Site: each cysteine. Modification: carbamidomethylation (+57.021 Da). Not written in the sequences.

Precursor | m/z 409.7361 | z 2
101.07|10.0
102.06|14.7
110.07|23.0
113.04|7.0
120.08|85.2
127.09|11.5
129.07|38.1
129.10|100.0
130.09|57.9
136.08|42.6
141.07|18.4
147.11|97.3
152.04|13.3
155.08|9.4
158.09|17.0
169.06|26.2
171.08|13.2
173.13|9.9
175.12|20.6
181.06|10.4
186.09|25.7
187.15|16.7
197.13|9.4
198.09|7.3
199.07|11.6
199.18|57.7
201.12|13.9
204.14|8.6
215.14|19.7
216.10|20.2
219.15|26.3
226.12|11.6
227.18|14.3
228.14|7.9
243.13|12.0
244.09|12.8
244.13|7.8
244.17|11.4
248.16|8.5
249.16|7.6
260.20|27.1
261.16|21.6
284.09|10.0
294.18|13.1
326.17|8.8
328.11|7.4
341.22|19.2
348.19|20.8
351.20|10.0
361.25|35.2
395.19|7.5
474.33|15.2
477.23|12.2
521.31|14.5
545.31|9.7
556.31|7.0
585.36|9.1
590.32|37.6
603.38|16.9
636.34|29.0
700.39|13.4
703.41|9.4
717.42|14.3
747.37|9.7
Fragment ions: 147.11 -> y1+ +K, 260.20 -> y2+ +L, 361.25 -> y3+ +T, 474.33 -> y4+ +L, 603.38 -> y5+ +E, 717.42 -> y6+ +N, 216.10 -> b2+ +TN, 129.10 -> y1-H2O+, 130.09 -> y1-NH3+, 585.36 -> y5-H2O+, 700.39 -> y6-NH3+, 198.09 -> b2-H2O+, 199.07 -> b2-NH3+, 328.11 -> b3-NH3+, 102.06 -> imm E
Candidate: TNELTLK - 80%; else TNELTIK - 20%
I/L variants: identical fragment masses.
Observed mass: 817.458 Da

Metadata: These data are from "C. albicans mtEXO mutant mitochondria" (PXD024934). Biological source: Candida albicans. Recorded for this sample: material: isolated mitochondria; extract: FASP trypsin digest. Cleavage enzyme: trypsin. Mass spectrometer LTQ Orbitrap Elite, fragmentation HCD.